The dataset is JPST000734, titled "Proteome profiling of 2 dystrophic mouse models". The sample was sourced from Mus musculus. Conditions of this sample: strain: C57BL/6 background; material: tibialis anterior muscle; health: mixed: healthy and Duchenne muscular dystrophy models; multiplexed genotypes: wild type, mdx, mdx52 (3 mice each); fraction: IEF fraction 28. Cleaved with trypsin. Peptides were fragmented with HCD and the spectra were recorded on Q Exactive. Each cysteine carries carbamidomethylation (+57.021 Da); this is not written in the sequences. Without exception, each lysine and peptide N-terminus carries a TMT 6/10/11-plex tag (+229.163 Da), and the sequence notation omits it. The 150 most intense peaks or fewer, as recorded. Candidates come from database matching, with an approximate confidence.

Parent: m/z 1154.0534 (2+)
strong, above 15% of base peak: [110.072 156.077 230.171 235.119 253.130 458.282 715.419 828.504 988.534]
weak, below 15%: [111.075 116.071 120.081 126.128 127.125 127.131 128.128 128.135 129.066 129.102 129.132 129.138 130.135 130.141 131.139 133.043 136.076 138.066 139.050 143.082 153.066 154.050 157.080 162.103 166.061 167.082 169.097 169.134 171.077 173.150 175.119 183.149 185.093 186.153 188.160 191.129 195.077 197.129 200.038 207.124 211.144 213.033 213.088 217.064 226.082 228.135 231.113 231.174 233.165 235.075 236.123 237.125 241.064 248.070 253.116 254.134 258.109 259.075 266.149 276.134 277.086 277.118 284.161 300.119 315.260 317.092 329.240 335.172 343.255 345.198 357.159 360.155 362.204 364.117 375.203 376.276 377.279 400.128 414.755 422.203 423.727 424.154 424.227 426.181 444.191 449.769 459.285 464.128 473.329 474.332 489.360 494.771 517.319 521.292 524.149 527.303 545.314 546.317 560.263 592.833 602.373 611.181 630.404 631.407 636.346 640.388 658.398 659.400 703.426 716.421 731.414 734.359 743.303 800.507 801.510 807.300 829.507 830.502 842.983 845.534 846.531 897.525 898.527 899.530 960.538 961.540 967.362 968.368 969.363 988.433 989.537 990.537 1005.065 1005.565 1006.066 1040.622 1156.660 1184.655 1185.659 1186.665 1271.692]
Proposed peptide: LDSLGLCPVSCSM[+15.9949]EFIPH
Confidence: 99%
Alternatives: none close
Mods: oxidation on M13; Formula: C97[13C]4H160N23[15N]O31S3; Calculated monoisotopic mass: 2306.0948 Da; Error: -1.1 ppm; Bond coverage: 11 of 17; From protein: Translational activator of cytochrome c oxidase 1 (Taco1, Q8K0Z7); Residues: 243-260; Neutral mass: 2306.092 Da
Peaks accounted for:
* 235.12 = y2-H2O
* 156.08 = y1
* 110.07 = immonium H
* 253.13 = y2
* 230.17 = cleaved tag
* 458.28 = b2
* 988.53 = b7
* 715.42 = b5
* 828.50 = b6
* 128.13 = tag reporter
* 129.14 = tag reporter
* 130.14 = tag reporter
* 989.54 = b7+i
* 129.13 = tag reporter
* 120.08 = immonium F
* 545.31 = b3
* 128.14 = tag reporter
* 130.14 = tag reporter
* 236.12 = y2-H2O+i
* 126.13 = tag reporter
* 716.42 = b5+i
* 127.13 = tag reporter
* 658.40 = b4
* 127.13 = tag reporter
* 829.51 = b6+i
* 343.26 = b1
* 169.13 = internal-PV-CO
* 630.40 = a4
* 315.26 = a1
* 459.29 = b2+i
* 131.14 = tag reporter
* 1184.66 = b9
* 960.54 = a7
* 157.08 = y1+i
* 800.51 = a6
* 284.16 = internal-PVS
* 254.13 = y2+i
* 197.13 = internal-PV
* 277.09 = internal-M[+15.9949]E
* 1185.66 = b9+i
* 990.54 = b7+2i
* 235.08 = internal-SM[+15.9949]
* 546.32 = b3+i
* 133.04 = immonium C(cam)
* 517.32 = a3
* 364.12 = internal-SM[+15.9949]E
* 211.14 = internal-IP
* 248.07 = internal-SC
* 659.40 = b4+i
* 111.08 = immonium H+i
* 961.54 = a7+i
* 138.07 = y1-H2O
* 266.15 = internal-PVS-H2O
* 357.16 = internal-CPV
* 183.15 = internal-IP-CO
* 444.19 = internal-CPVS
* 801.51 = a6+i
* 231.17 = cleaved tag+i
* 527.30 = b3-H2O
* 259.08 = internal-M[+15.9949]E-H2O
* 631.41 = a4+i
* 640.39 = b4-H2O
* 1156.66 = a9
* 1271.69 = b10
* 1186.67 = b9+2i
* 277.12 = internal-EF
* 524.15 = internal-CSM[+15.9949]E
* 237.13 = y2-H2O+2i
* 217.06 = internal-SM[+15.9949]-H2O
* 424.15 = internal-M[+15.9949]EF